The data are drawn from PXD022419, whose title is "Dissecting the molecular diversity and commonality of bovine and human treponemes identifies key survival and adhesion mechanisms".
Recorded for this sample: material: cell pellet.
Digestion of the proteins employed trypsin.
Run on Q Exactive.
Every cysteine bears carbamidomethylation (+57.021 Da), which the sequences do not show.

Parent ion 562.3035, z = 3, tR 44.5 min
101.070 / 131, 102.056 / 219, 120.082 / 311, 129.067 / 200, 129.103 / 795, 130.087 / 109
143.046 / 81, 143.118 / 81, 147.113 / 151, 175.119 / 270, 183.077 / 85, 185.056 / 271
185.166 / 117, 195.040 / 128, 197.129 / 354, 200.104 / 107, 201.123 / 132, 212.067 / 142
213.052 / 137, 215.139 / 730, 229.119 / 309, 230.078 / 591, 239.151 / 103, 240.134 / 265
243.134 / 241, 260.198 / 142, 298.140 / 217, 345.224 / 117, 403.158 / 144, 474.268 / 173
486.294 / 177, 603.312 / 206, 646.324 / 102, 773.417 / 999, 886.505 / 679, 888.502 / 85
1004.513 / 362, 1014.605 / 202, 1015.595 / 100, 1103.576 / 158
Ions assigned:
175.119 → y1 +R
345.224 → y3 +AV
474.268 → y4 +E
603.312 → y5 +E
773.417 → y7 +GL
886.505 → y8 +I
1014.605 → y9 +K
230.078 → b2 +DN
212.067 → b2-H2O
213.052 → b2-NH3
101.070 → Imm-Q
102.056 → Imm-E
Top hit: DNLEAQKIGLEEAVR
Probability: 0.99
Modified residues: none; Calculated monoisotopic mass: 1683.8792 Da; Mass error: +5.6 ppm; Neutral mass: 1683.889 Da; Residues the ladder does not order: D1-N2, L3-Q6, G9-L10, A13-V14